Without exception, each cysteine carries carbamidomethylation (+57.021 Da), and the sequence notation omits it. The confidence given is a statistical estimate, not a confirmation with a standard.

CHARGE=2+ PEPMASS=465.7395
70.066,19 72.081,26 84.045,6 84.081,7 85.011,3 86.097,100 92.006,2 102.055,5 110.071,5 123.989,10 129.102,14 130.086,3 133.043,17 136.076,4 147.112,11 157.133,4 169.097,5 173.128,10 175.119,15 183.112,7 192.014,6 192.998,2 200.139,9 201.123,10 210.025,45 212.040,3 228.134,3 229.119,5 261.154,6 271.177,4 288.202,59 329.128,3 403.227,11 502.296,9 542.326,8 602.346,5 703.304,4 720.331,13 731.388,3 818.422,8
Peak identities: y1+ +K = 147.112 | y2+ +N = 261.154 | y5+ +PAL = 542.326 | b2+ +LD = 229.119 | y1-H2O+ = 129.102 | y1-NH3+ = 130.086 | a2+ = 201.123 | int(CPA) = 329.128 | Imm-P = 70.066 | Imm-K-NH3 = 84.081 | Imm-L/I = 86.097 | Imm-C(cam) = 133.043
Candidate: LDCPALNK
Confidence in the match: very likely
Other candidates: none
Modifications: only the fixed ones
Monoisotopic mass: 929.4641 Da
Precursor error: +0.4 ppm
Share of listed intensity explained: 42%
Backbone bonds with an ion: 4 of 7
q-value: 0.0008
From protein: Chaperone protein DnaK (dnaK, G9FI63)
Organism: Phaeocystis antarctica
Observed mass: 929.464 Da

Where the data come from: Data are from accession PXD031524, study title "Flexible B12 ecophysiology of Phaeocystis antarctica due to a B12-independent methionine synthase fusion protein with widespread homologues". The specimen is from Phaeocystis antarctica. Digestion: trypsin. Measurements were performed with Q Exactive as the instrument.